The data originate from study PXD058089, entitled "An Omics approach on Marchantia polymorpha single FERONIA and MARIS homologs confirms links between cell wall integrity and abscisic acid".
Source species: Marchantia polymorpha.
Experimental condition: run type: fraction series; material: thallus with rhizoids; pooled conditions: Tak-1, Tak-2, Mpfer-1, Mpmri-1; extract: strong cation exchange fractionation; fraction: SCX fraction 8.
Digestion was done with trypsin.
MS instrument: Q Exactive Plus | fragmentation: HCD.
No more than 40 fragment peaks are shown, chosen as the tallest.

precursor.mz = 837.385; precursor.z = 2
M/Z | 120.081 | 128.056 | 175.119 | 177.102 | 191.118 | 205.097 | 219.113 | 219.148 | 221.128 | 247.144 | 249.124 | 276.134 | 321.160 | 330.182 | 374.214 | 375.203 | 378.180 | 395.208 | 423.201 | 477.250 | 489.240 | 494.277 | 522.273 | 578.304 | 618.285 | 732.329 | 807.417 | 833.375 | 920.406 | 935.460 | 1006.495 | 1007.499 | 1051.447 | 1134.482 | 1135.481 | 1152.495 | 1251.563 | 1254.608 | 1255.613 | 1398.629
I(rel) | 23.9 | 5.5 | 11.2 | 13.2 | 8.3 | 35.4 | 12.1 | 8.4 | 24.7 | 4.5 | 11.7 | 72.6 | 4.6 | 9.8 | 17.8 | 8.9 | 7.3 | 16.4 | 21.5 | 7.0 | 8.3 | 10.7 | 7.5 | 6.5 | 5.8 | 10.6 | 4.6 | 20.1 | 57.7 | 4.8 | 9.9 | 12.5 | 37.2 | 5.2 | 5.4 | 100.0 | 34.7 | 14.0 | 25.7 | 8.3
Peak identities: {"175.119": "y1", "374.214": "y3", "489.240": "y4", "618.285": "y5", "732.329": "y6", "833.375": "y7", "920.406": "y8", "1051.447": "y9", "1152.495": "y10", "1251.563": "y11", "1398.629": "y12", "205.097": "b2", "276.134": "b3", "423.201": "b4", "522.273": "b5", "1134.482": "y10-18", "177.102": "a2", "395.208": "a4", "494.277": "a5", "191.118": "internal FA-28", "219.113": "internal FA", "219.148": "internal FV-28", "247.144": "internal FV", "120.081": "Imm-F", "1135.481": "y10-18+i"}
Peptide call: GFAFVTMSTNEDAQR (0.99)
Modified residues: none
Theoretical neutral mass: 1672.7515 Da
Share of listed intensity explained: 78%
Protein's organism: Marchantia polymorpha
Measured neutral mass: 1672.755 Da